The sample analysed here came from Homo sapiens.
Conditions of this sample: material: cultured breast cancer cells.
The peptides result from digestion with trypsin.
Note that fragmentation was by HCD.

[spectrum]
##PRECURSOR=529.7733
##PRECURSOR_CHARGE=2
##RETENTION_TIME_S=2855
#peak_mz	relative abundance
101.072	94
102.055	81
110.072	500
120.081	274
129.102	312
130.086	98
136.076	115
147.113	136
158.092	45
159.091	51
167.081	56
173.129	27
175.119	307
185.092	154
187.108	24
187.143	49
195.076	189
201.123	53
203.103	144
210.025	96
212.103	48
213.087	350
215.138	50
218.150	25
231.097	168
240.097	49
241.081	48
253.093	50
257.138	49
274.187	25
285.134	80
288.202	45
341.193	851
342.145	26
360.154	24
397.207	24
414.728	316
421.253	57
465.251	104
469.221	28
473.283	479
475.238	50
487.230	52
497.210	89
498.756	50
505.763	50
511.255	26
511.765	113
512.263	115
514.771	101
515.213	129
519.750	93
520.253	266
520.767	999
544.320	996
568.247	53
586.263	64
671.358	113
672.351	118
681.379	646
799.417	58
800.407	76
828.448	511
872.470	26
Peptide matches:
  (+42.01)-STFHAGQLR: almost certain
PTMs: acetylation on the N-terminus
Formula: C46H71N15O14
Calculated monoisotopic mass: 1057.5305 Da
Cleavages seen: 7 of 8
Source protein: Serine/threonine-protein kinase MARK2 (MARK2, Q7KZI7)
Observed mass: 1057.532 Da
Stretches of unproven order: G6-Q7
Peak identities:
175.119	y1+
288.202	y2+
473.283	y4+
544.320	y5+
681.379	y6+
341.193	y6++
828.448	y7+
414.728	y7++
465.251	y8++
231.097	b2+
586.263	b5+
158.092	y1-NH3+
213.087	b2-H2O+
360.154	b3-H2O+
497.210	b4-H2O+
568.247	b5-H2O+
102.055	a1+
203.103	a2+
520.767	parent-H2O++
257.138	FH-CO internal
285.134	FH internal
101.072	imm(Q)
110.072	imm(H)
120.081	imm(F)